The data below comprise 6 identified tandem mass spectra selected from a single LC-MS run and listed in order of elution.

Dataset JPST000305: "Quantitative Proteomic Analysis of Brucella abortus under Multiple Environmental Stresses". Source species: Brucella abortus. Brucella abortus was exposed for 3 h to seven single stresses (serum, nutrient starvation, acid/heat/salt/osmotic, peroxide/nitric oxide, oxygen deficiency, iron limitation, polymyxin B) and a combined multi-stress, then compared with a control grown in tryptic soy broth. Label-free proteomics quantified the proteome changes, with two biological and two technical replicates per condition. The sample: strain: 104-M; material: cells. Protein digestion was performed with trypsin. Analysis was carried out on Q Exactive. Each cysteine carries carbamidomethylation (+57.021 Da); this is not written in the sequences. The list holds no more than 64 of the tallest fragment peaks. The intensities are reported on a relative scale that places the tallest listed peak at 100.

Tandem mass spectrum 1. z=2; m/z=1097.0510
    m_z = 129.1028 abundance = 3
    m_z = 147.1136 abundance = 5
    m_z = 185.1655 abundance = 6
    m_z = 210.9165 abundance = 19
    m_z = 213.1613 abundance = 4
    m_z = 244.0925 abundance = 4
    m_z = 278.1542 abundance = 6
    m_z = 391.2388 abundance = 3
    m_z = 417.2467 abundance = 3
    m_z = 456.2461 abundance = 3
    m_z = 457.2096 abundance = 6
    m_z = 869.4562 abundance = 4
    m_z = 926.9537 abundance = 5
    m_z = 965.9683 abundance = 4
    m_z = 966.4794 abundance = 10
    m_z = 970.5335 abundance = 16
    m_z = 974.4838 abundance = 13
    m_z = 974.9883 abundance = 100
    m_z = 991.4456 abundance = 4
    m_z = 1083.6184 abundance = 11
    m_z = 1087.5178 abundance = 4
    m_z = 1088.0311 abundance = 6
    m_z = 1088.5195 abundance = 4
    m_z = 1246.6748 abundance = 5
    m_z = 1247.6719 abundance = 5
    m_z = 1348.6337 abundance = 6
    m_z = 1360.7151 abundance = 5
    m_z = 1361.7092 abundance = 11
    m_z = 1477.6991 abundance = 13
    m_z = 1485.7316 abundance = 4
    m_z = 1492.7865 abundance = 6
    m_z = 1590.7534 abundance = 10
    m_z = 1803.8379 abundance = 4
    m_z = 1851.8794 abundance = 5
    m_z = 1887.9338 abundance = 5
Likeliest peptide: IVENFLESGNRPEWMIMK 99%
PTMs: none
Precursor error: +5.3 ppm
Neutral mass: 2192.087 Da
Fragment ions:
    m_z = 129.1028 abundance = 3 id = y1-H2O
    m_z = 147.1136 abundance = 5 id = y1
    m_z = 185.1655 abundance = 6 id = a2
    m_z = 210.9165 abundance = 19 id = ?
    m_z = 213.1613 abundance = 4 id = b2
    m_z = 244.0925 abundance = 4 id = ?
    m_z = 278.1542 abundance = 6 id = y2
    m_z = 391.2388 abundance = 3 id = y3
    m_z = 417.2467 abundance = 3 id = ?
    m_z = 456.2461 abundance = 3 id = b4
    m_z = 457.2096 abundance = 6 id = ?
    m_z = 869.4562 abundance = 4 id = ?
    m_z = 926.9537 abundance = 5 id = ?
    m_z = 965.9683 abundance = 4 id = ?
    m_z = 966.4794 abundance = 10 id = ?
    m_z = 970.5335 abundance = 16 id = ?
    m_z = 974.4838 abundance = 13 id = ?
    m_z = 974.9883 abundance = 100 id = ?
    m_z = 991.4456 abundance = 4 id = ?
    m_z = 1083.6184 abundance = 11 id = ?
    m_z = 1087.5178 abundance = 4 id = ?
    m_z = 1088.0311 abundance = 6 id = parent-H2O++
    m_z = 1088.5195 abundance = 4 id = parent-NH3++
    m_z = 1246.6748 abundance = 5 id = ?
    m_z = 1247.6719 abundance = 5 id = ?
    m_z = 1348.6337 abundance = 6 id = y11
    m_z = 1360.7151 abundance = 5 id = ?
    m_z = 1361.7092 abundance = 11 id = ?
    m_z = 1477.6991 abundance = 13 id = y12
    m_z = 1485.7316 abundance = 4 id = b13
    m_z = 1492.7865 abundance = 6 id = ?
    m_z = 1590.7534 abundance = 10 id = y13
    m_z = 1803.8379 abundance = 4 id = ?
    m_z = 1851.8794 abundance = 5 id = y15
    m_z = 1887.9338 abundance = 5 id = ?
Further peaks fit a co-eluting peptide: QDPPFDMNYITTTHLLER, 2+, precursor 1096.03. Ions: b2 244.0925, y3 417.2467, y8 970.5335, y9 1083.6184, y10 1246.6748

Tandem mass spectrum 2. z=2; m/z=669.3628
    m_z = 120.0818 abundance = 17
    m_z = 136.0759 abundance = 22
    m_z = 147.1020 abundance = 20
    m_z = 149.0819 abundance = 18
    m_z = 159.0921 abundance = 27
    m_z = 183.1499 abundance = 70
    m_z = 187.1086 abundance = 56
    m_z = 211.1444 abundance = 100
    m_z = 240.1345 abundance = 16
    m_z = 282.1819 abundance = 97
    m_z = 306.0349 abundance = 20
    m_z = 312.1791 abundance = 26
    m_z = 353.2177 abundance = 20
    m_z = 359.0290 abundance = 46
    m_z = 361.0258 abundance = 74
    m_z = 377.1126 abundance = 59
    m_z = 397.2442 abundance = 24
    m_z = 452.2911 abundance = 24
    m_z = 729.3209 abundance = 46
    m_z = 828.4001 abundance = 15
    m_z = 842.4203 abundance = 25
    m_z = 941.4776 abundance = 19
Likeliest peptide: TCDIPAALVPLAP 90%
PTMs: only the fixed ones
Precursor error: +3.7 ppm
Neutral mass: 1336.711 Da
Fragment ions:
    m_z = 120.0818 abundance = 17 id = ?
    m_z = 136.0759 abundance = 22 id = ?
    m_z = 147.1020 abundance = 20 id = ?
    m_z = 149.0819 abundance = 18 id = ?
    m_z = 159.0921 abundance = 27 id = ?
    m_z = 183.1499 abundance = 70 id = ?
    m_z = 187.1086 abundance = 56 id = y2
    m_z = 211.1444 abundance = 100 id = ?
    m_z = 240.1345 abundance = 16 id = int(PAA)
    m_z = 282.1819 abundance = 97 id = y3-H2O
    m_z = 306.0349 abundance = 20 id = ?
    m_z = 312.1791 abundance = 26 id = ?
    m_z = 353.2177 abundance = 20 id = int(IPAA)
    m_z = 359.0290 abundance = 46 id = ?
    m_z = 361.0258 abundance = 74 id = ?
    m_z = 377.1126 abundance = 59 id = b3
    m_z = 397.2442 abundance = 24 id = y4
    m_z = 452.2911 abundance = 24 id = ?
    m_z = 729.3209 abundance = 46 id = b7
    m_z = 828.4001 abundance = 15 id = ?
    m_z = 842.4203 abundance = 25 id = b8
    m_z = 941.4776 abundance = 19 id = b9

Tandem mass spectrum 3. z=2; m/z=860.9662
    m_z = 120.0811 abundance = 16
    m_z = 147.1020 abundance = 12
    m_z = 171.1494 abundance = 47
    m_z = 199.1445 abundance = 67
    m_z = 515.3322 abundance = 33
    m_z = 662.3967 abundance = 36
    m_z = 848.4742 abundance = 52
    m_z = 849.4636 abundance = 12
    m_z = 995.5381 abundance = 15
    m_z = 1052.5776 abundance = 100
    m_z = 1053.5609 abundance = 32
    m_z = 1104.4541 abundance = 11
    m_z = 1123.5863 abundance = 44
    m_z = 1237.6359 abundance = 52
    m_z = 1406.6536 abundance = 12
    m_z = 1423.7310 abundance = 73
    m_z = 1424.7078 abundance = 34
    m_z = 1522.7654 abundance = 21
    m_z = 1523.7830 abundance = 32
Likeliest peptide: VVVGENAGFWFGAVLR 99%
PTMs: none
Precursor error: +4.7 ppm
Neutral mass: 1719.918 Da
Fragment ions:
    m_z = 120.0811 abundance = 16 id = F immonium
    m_z = 147.1020 abundance = 12 id = ?
    m_z = 171.1494 abundance = 47 id = a2
    m_z = 199.1445 abundance = 67 id = b2
    m_z = 515.3322 abundance = 33 id = y5
    m_z = 662.3967 abundance = 36 id = y6
    m_z = 848.4742 abundance = 52 id = y7
    m_z = 849.4636 abundance = 12 id = ?
    m_z = 995.5381 abundance = 15 id = y8
    m_z = 1052.5776 abundance = 100 id = y9
    m_z = 1053.5609 abundance = 32 id = ?
    m_z = 1104.4541 abundance = 11 id = ?
    m_z = 1123.5863 abundance = 44 id = y10
    m_z = 1237.6359 abundance = 52 id = y11
    m_z = 1406.6536 abundance = 12 id = ?
    m_z = 1423.7310 abundance = 73 id = y13
    m_z = 1424.7078 abundance = 34 id = ?
    m_z = 1522.7654 abundance = 21 id = y14
    m_z = 1523.7830 abundance = 32 id = ?

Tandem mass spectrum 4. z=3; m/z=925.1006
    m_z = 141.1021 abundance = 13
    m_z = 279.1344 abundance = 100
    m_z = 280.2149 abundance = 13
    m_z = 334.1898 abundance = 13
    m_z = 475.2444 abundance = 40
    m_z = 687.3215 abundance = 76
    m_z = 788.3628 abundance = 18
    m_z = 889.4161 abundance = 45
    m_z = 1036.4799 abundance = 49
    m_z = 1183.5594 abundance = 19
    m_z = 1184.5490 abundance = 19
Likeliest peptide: LWDTFGGQQMIGQQFFTTPDNWR 90%
PTMs: none
Precursor error: +1.6 ppm
Neutral mass: 2772.280 Da
Fragment ions:
    m_z = 141.1021 abundance = 13 id = ?
    m_z = 279.1344 abundance = 100 id = ?
    m_z = 280.2149 abundance = 13 id = ?
    m_z = 334.1898 abundance = 13 id = ?
    m_z = 475.2444 abundance = 40 id = y3
    m_z = 687.3215 abundance = 76 id = y5
    m_z = 788.3628 abundance = 18 id = y6
    m_z = 889.4161 abundance = 45 id = y7
    m_z = 1036.4799 abundance = 49 id = y8
    m_z = 1183.5594 abundance = 19 id = y9
    m_z = 1184.5490 abundance = 19 id = ?

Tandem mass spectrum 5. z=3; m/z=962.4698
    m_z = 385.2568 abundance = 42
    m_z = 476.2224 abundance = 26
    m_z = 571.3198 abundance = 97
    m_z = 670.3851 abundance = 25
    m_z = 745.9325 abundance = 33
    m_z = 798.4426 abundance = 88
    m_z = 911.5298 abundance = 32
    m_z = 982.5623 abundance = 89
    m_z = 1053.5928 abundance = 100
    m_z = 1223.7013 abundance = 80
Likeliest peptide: FASDMFDTMYDAPGIGLAAIQVGEPIR 90%
PTMs: none
Precursor error: +3.5 ppm
Neutral mass: 2884.388 Da
Fragment ions:
    m_z = 385.2568 abundance = 42 id = y3
    m_z = 476.2224 abundance = 26 id = ?
    m_z = 571.3198 abundance = 97 id = y5
    m_z = 670.3851 abundance = 25 id = y6
    m_z = 745.9325 abundance = 33 id = y15++
    m_z = 798.4426 abundance = 88 id = y7
    m_z = 911.5298 abundance = 32 id = y8
    m_z = 982.5623 abundance = 89 id = y9
    m_z = 1053.5928 abundance = 100 id = y10
    m_z = 1223.7013 abundance = 80 id = y12

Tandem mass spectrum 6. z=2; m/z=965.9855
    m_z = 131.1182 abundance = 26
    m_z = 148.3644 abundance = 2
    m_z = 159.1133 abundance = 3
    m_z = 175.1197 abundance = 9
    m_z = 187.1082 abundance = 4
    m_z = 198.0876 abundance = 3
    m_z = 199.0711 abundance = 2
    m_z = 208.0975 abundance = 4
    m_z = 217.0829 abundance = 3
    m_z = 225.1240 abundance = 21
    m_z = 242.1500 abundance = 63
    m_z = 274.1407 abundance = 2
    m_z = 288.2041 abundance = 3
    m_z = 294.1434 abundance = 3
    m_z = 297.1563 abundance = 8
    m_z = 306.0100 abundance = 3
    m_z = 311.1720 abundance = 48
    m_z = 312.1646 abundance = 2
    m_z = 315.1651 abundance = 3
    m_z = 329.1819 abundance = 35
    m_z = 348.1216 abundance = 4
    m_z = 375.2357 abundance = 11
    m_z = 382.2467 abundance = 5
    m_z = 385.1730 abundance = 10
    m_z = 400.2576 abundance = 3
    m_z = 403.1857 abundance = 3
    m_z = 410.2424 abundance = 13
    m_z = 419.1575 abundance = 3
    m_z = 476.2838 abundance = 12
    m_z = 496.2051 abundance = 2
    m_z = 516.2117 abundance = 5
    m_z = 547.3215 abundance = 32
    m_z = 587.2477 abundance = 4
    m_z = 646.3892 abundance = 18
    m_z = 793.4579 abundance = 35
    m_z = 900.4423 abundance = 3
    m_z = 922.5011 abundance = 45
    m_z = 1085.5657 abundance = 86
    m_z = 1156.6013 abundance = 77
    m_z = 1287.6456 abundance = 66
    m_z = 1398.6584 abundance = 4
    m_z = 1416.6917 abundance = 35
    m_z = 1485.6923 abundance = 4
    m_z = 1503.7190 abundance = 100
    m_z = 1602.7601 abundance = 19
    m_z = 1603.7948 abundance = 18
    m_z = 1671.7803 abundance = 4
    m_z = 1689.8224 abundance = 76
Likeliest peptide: LQSVSEMAYEFVATSLR 99%
PTMs: none
Precursor error: +3.0 ppm
Neutral mass: 1929.956 Da
Fragment ions:
    m_z = 131.1182 abundance = 26 id = ?
    m_z = 148.3644 abundance = 2 id = ?
    m_z = 159.1133 abundance = 3 id = int(SV-CO)
    m_z = 175.1197 abundance = 9 id = y1
    m_z = 187.1082 abundance = 4 id = int(SV)
    m_z = 198.0876 abundance = 3 id = ?
    m_z = 199.0711 abundance = 2 id = int(SE-H2O)
    m_z = 208.0975 abundance = 4 id = ?
    m_z = 217.0829 abundance = 3 id = int(SE)
    m_z = 225.1240 abundance = 21 id = b2-NH3
    m_z = 242.1500 abundance = 63 id = b2
    m_z = 274.1407 abundance = 2 id = int(SVS)
    m_z = 288.2041 abundance = 3 id = y2
    m_z = 294.1434 abundance = 3 id = ?
    m_z = 297.1563 abundance = 8 id = int(QSV-H2O)
    m_z = 306.0100 abundance = 3 id = ?
    m_z = 311.1720 abundance = 48 id = b3-H2O
    m_z = 312.1646 abundance = 2 id = ?
    m_z = 315.1651 abundance = 3 id = int(QSV)
    m_z = 329.1819 abundance = 35 id = b3
    m_z = 348.1216 abundance = 4 id = int(SEM)
    m_z = 375.2357 abundance = 11 id = y3
    m_z = 382.2467 abundance = 5 id = ?
    m_z = 385.1730 abundance = 10 id = ?
    m_z = 400.2576 abundance = 3 id = ?
    m_z = 403.1857 abundance = 3 id = int(SVSE)
    m_z = 410.2424 abundance = 13 id = b4-H2O
    m_z = 419.1575 abundance = 3 id = int(SEMA)
    m_z = 476.2838 abundance = 12 id = y4
    m_z = 496.2051 abundance = 2 id = ?
    m_z = 516.2117 abundance = 5 id = ?
    m_z = 547.3215 abundance = 32 id = y5
    m_z = 587.2477 abundance = 4 id = ?
    m_z = 646.3892 abundance = 18 id = y6
    m_z = 793.4579 abundance = 35 id = y7
    m_z = 900.4423 abundance = 3 id = y16-H2O++
    m_z = 922.5011 abundance = 45 id = y8
    m_z = 1085.5657 abundance = 86 id = y9
    m_z = 1156.6013 abundance = 77 id = y10
    m_z = 1287.6456 abundance = 66 id = y11
    m_z = 1398.6584 abundance = 4 id = ?
    m_z = 1416.6917 abundance = 35 id = y12
    m_z = 1485.6923 abundance = 4 id = ?
    m_z = 1503.7190 abundance = 100 id = y13
    m_z = 1602.7601 abundance = 19 id = ?
    m_z = 1603.7948 abundance = 18 id = ?
    m_z = 1671.7803 abundance = 4 id = ?
    m_z = 1689.8224 abundance = 76 id = y15